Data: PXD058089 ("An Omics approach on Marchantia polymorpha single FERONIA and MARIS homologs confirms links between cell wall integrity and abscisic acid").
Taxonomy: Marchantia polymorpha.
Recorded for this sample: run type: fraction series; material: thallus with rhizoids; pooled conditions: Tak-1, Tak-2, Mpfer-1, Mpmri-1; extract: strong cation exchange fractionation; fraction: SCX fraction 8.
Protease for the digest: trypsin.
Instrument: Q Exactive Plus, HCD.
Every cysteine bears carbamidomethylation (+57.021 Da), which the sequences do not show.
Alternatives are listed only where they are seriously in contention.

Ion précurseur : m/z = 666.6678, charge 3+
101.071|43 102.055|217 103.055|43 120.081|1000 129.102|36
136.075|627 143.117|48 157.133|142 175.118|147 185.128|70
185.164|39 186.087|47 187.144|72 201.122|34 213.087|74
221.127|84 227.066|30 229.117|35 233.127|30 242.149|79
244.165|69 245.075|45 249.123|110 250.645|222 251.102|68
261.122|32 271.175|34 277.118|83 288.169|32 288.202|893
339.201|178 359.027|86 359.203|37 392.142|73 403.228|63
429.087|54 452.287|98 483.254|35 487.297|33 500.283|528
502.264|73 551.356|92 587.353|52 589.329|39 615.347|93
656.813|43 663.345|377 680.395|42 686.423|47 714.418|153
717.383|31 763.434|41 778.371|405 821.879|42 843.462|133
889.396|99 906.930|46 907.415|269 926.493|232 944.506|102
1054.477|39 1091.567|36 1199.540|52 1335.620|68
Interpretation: YPLQLVETFEDYPDIR (prob. 99%)
Modifications: none | Elemental formula: C93H136N20O29 | Backbone bonds with an ion: 13 of 15 | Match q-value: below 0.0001 | Protein: Long-chain-fatty-acid--CoA ligase (AXG93_960s1340, A0A176VG60) | Position in protein: 68-83
Fragment ions:
  101.07 Imm-Q
  102.06 Imm-E
  120.08 Imm-F
  136.08 Imm-Y
  175.12 y1
  201.12 int. VE-CO
  213.09 int. PD
  221.13 int. TF-CO
  227.07 int. ED-H2O
  229.12 int. VE
  233.13 a2
  242.15 int. LQ
  245.08 int. ED
  249.12 int. TF
  250.65 y4²⁺
  261.12 b2
  271.18 y2-NH3
  277.12 int. FE
  288.20 y2
  339.20 int. PLQ
  392.14 int. FED
  403.23 y3
  452.29 int. PLQL
  483.25 y4-NH3
  500.28 y4
  502.26 b4
  551.36 int. PLQLV
  587.35 a5
  615.35 b5
  663.35 y5
  680.40 int. PLQLVE
  686.42 a6
  714.42 b6
  778.37 y6
  843.46 b7
  889.40 y7-H2O
  907.42 y7
  926.49 b8-H2O
  944.51 b8
  1054.48 y8
  1091.57 b9